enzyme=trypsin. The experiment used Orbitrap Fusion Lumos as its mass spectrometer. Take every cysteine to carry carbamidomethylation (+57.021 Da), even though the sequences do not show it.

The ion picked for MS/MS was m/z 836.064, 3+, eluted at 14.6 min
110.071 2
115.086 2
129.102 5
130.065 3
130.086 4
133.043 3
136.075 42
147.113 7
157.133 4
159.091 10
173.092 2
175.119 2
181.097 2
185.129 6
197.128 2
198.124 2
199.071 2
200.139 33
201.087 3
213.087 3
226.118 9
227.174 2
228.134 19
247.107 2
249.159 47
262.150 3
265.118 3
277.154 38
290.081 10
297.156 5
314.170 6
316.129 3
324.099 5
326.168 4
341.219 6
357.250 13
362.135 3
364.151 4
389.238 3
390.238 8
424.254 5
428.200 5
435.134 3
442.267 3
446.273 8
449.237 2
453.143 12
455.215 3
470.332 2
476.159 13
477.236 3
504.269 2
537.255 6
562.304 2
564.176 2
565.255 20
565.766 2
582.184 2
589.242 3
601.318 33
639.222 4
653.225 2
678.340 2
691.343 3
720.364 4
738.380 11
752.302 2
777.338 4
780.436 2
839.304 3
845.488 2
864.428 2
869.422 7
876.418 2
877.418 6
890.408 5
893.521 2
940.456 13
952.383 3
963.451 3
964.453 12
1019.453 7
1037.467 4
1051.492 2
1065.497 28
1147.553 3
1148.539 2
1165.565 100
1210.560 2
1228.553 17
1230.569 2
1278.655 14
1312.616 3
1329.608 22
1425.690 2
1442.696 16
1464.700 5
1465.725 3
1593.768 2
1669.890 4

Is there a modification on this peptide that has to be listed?
No.

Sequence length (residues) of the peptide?
20 residues in total.

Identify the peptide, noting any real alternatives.
YLLAEYCEWLPQAMHPDIEK, 0.99

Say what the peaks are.
110.071: imm(H), 129.102: y1-H2O, 130.086: y1-NH3, 133.043: imm(C(cam)), 136.075: imm(Y), 147.113: y1, 157.133: internal-LA-CO, 159.091: imm(W), 173.092: internal-AE-CO, 185.129: internal-LA, 198.124: internal-PQ-CO, 201.087: internal-AE, 213.087: internal-PD, 226.118: internal-PQ, 227.174: internal-LL, 249.159: a2, 277.154: b2, 290.081: internal-CE, 297.156: internal-PQA, 314.170: internal-LAE, 316.129: internal-EW, 324.099: internal-YC, 364.151: internal-AEY, 389.238: y3, 390.238: b3, 435.134: internal-EYC-H2O, 453.143: internal-EYC, 455.215: internal-PDIE, 476.159: internal-CEW, 477.236: internal-LAEY, 504.269: y4, 565.255: internal-PQAMH, 582.184: internal-EYCE, 589.242: internal-CEWL, 601.318: y5, 639.222: internal-YCEW, 720.364: y6-H2O, 738.380: y6, 869.422: y7, 877.418: y14^2+, 940.456: y8, 1051.492: y9-NH3, 1147.553: y10-H2O, 1148.539: y10-NH3, 1165.565: y10, 1228.553: b9, 1278.655: y11, 1593.768: y13